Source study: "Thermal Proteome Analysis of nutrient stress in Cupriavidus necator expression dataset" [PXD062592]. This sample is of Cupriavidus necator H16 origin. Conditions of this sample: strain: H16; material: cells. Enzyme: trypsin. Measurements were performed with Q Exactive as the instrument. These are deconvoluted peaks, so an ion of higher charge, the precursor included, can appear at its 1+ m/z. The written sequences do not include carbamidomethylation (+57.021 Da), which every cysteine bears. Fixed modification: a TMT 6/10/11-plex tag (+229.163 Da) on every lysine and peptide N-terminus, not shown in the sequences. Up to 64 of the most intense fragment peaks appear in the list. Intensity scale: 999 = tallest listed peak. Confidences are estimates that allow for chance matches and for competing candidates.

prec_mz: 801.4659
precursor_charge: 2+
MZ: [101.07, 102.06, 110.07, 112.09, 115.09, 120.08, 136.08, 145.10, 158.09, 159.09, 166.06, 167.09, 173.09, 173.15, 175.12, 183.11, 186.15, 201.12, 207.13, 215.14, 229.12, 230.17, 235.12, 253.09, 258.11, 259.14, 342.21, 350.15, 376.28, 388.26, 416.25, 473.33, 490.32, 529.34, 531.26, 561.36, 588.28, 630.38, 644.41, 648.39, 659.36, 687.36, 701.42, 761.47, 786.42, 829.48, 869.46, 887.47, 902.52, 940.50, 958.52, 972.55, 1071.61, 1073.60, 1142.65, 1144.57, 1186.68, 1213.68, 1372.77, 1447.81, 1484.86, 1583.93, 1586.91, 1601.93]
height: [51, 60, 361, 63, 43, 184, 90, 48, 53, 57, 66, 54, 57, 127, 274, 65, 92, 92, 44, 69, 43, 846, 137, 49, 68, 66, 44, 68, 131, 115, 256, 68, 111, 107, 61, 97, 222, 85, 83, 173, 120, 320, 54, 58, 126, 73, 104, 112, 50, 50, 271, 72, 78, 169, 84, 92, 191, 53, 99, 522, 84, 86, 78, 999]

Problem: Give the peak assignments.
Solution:
- y1, 175.12
- y6, 644.41
- y9, 972.55
- y10, 1073.60
- y11, 1186.68
- b1, 416.25
- b2, 529.34
- b3, 630.38
- b4, 701.42
- b5, 829.48
- b6, 958.52
- b7, 1071.61
- b8, 1142.65
- b9, 1213.68
- y1-NH3, 158.09
- y2-NH3, 259.14
- a1, 388.26
- parent, 1601.93
- Imm-Q, 101.07
- Imm-E, 102.06
- Imm-R-NH3, 112.09
- Imm-W, 159.09
- whole tag, 230.17

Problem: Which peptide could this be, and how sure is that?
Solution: WLTAQELAALTR
ID confidence: confident
Alternatives: none in contention

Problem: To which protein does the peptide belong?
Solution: Pseudouridine synthase (rsuA2, Q0K7M8), residues 222 to 233.

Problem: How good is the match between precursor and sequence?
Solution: The mass error is +2.0 ppm, as the calculated m/z is 801.4643.